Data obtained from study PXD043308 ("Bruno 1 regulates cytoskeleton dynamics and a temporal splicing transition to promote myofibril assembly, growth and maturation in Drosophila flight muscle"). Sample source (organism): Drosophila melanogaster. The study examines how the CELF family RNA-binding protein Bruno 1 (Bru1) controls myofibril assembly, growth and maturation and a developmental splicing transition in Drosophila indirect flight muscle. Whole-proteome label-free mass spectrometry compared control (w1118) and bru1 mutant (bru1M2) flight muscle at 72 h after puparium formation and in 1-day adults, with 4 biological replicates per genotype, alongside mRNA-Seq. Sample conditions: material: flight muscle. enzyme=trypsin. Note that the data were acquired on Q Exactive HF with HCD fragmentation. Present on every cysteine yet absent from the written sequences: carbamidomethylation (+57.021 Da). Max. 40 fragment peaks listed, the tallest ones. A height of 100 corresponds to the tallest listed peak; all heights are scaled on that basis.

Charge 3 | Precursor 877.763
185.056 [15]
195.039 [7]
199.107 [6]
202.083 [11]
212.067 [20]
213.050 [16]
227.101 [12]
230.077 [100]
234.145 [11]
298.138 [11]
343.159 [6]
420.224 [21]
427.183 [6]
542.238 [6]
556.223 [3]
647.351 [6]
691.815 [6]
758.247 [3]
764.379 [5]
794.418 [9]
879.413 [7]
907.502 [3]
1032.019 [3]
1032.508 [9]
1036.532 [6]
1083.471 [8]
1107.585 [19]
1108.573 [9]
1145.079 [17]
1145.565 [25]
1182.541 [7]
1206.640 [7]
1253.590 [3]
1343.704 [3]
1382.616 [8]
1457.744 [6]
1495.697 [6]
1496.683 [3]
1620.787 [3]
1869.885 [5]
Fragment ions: 199.107: int. PE-CO | 202.083: a2 | 212.067: b2-H2O | 213.050: b2-NH3 | 227.101: int. PE | 230.077: b2 | 234.145: y2 | 298.138: int. PEA | 343.159: b3 | 420.224: y3 | 427.183: int. PEAE | 556.223: int. PEAEE | 647.351: y5 | 794.418: y6 | 907.502: y7 | 1032.019: y17 2+ | 1036.532: y8 | 1107.585: y9 | 1145.079: y19 2+ | 1206.640: y10 | 1343.704: y11 | 1457.744: y12 | 1620.787: y13
First choice: DNIPEAEELYNHVAEIFNIWSK
Certainty: near certain, 99%
Modifications: none | Theoretical neutral mass: 2630.2653 Da | Matched intensity: 70% | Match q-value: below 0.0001 | Observed mass: 2630.267 Da | Residues the ladder does not order: D1-N2, P4-E5, A6-L9, N18-I19, S21-K22